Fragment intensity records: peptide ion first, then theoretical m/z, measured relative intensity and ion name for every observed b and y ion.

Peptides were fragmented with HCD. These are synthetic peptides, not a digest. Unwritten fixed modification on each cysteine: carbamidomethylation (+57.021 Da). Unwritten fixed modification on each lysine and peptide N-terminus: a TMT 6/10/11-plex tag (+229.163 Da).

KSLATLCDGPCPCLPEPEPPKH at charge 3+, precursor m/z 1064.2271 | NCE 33
156.077 52 y1
305.697 3 y3 2+
354.224 38 y4 2+
429.794 3 b4 2+
467.271 17 y6 2+
480.318 6 b5 2+
513.335 7 y2
536.860 6 b6 2+
580.319 10 y8 2+
587.428 7 b1
610.387 12 y3
616.875 4 b7 2+
636.861 6 y9 2+
674.389 59 b8 2+
702.900 22 b9 2+
707.440 100 y4
751.426 7 b10 2+
765.403 12 y11 2+
787.544 6 b3
831.441 46 b11 2+
858.581 9 b4
879.968 3 b12 2+
922.455 4 y14 2+
933.536 49 y6
959.629 13 b5
959.983 25 b13 2+
1016.525 16 b14 2+
1062.578 3 y7
1072.713 10 b6
1129.573 4 b16 2+
1159.631 70 y8
1232.744 6 b7
1272.715 4 y9
1347.771 25 b8
1404.792 10 b9
1529.798 7 y11
1661.875 3 b11

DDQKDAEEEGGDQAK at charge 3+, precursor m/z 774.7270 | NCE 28
345.197 12 b1
376.276 15 y1
447.313 11 y2
460.224 31 b2
473.274 6 b4 2+
530.787 100 b5 2+
566.306 11 b6 2+
575.371 37 y3
630.827 30 b7 2+
690.398 5 y4
695.349 25 b8 2+
747.420 7 y5
759.870 46 b9 2+
788.381 11 b10 2+
804.441 18 y6
816.891 7 b11 2+
867.949 3 y12 2+
874.405 41 b12 2+
931.978 20 y13 2+
933.484 6 y7
938.434 9 b13 2+
973.953 6 b14 2+
989.492 8 y14 2+
1062.526 5 y8
1262.606 14 y10

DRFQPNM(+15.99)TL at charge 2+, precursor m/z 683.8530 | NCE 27
233.150 16 y2
345.197 42 b1
380.185 11 y3
388.716 12 b4 2+
437.243 7 b5 2+
494.264 17 b6 2+
501.298 12 b2
567.782 67 b7 2+
591.281 76 y5
618.306 100 b8 2+
648.367 16 b3
776.425 71 b4
987.521 8 b6
1022.509 22 y8
1134.556 6 b7

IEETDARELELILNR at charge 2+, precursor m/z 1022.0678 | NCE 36
175.119 53 y1
289.162 9 y2
343.254 25 b1
402.246 14 y3
472.297 22 b2
515.330 6 y4
522.780 1 b7 2+
587.301 2 b8 2+
601.339 21 b3
613.864 90 y10 2+
628.414 36 y5
643.843 1 b9 2+
671.378 4 y11 2+
702.387 6 b4
708.364 16 b10 2+
721.902 17 y12 2+
757.457 7 y6
764.906 20 b11 2+
786.423 27 y13 2+
817.414 100 b5
821.448 23 b12 2+
850.944 4 y14 2+
870.541 19 y7
877.991 15 b13 2+
888.451 7 b6
935.012 26 b14 2+
999.583 22 y8
1044.552 7 b7
1173.595 6 b8
1226.722 41 y10
1286.679 4 b9
1341.749 2 y11
1415.722 18 b10
1442.796 2 y12
1528.806 5 b11
1571.839 2 y13
1641.890 7 b12
1754.974 3 b13
1869.017 12 b14

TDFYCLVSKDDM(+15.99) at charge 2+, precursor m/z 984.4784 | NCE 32
331.218 20 b1
446.245 100 b2
593.313 25 b3
756.377 20 b4
786.928 15 b9 2+
840.397 15 y5
844.442 55 b10 2+
901.955 90 b11 2+
916.407 20 b5
939.465 15 y6
1029.491 15 b6
1128.560 20 b7

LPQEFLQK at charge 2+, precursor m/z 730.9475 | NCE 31
343.254 83 b1
376.276 12 y1
440.307 1 b2
504.334 11 y2
559.824 27 y7 2+
568.366 3 b3
617.418 9 y3
697.408 8 b4
764.487 14 y4
844.477 5 b5
893.529 9 y5
957.561 5 b6
1021.588 3 y6
1085.619 5 b7
1118.641 100 y7